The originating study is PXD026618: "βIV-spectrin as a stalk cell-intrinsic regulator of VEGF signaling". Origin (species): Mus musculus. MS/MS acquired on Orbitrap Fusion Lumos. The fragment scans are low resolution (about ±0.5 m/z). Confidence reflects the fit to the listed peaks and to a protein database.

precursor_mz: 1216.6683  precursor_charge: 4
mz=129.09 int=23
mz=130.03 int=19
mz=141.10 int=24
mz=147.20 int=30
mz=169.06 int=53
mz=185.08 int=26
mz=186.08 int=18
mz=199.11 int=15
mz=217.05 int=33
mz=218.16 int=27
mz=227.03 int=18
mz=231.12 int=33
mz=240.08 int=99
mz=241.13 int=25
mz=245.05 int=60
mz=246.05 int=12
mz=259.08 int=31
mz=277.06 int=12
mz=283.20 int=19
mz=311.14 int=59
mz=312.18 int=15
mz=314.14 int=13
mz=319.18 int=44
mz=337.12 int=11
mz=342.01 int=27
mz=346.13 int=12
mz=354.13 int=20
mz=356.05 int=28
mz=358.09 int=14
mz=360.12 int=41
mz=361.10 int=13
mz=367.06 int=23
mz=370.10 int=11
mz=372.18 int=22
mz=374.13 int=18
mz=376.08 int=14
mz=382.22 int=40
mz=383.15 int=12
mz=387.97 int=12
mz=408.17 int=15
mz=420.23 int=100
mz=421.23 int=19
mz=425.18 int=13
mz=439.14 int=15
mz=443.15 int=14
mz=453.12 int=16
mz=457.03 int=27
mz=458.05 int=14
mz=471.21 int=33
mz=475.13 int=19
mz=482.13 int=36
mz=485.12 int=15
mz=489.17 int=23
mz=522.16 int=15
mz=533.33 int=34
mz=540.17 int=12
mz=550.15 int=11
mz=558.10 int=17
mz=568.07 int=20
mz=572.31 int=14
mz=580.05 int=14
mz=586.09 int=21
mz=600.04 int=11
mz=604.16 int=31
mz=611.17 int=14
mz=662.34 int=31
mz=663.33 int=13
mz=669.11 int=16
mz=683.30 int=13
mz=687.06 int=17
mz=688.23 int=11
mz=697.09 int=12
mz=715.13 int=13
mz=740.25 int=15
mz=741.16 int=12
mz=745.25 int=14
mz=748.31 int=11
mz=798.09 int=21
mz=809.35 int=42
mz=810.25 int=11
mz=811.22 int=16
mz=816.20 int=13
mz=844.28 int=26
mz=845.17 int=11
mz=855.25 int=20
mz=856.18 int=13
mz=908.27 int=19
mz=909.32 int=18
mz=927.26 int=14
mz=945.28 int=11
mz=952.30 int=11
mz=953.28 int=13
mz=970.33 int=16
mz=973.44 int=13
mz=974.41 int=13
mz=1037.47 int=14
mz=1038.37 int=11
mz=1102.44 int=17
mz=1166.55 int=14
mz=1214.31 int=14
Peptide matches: no confident match
Measured neutral mass: 4862.644 Da